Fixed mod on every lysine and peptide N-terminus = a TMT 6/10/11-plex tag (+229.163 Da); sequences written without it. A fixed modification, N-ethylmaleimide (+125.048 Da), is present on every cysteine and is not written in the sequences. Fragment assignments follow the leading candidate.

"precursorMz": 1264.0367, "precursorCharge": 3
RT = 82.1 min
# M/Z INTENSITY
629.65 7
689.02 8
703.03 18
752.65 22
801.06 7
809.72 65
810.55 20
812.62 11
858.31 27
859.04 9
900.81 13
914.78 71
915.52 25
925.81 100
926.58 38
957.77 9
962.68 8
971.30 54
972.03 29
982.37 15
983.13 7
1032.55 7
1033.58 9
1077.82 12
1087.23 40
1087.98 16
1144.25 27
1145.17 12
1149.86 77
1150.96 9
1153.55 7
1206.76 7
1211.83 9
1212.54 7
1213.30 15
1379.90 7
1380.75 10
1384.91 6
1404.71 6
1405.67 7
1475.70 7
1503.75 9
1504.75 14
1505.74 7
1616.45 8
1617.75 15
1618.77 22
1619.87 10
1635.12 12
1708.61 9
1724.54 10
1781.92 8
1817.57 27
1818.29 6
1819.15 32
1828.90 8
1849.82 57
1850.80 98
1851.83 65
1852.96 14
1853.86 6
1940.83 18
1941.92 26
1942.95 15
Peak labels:
b8²⁺ 629.65
b9²⁺ 703.03
b10²⁺ 752.65
b11²⁺ 809.72
y9²⁺ 812.62
b12²⁺ 858.31
b13²⁺ 914.78
y11²⁺ 925.81
b14²⁺ 971.30
y12²⁺ 982.37
b5 1032.55
y14²⁺ 1087.23
y15²⁺ 1144.25
y20²⁺ 1379.90
b9 1404.71
b9 M+1 1405.67
b10 1503.75
b21-NH3²⁺ or b21-H2O²⁺ 1504.75
b11 1617.75
y11 1849.82
Possible sequences:
  DSENKGPAFVNPLIPENKEEEELFK (fairly high)
Theoretical neutral mass: 3789.0648 Da
Mass error: +6.2 ppm
Matched intensity: 43%
From protein: Acyl-coenzyme A thioesterase 9, mitochondrial (Acot9, Q9R0X4)
Position in protein: 207-231
Taxon: Mus musculus
Residues whose order the peaks leave open: D1-K5, G6-A8, P15-E16, N17-K25

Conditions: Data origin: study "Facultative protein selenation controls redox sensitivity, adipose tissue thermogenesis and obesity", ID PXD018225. The sample originates from Mus musculus. Protease: trypsin. Note that the data were acquired on LTQ Orbitrap Velos with CID fragmentation. Fragment m/z values are accurate only to about 0.5.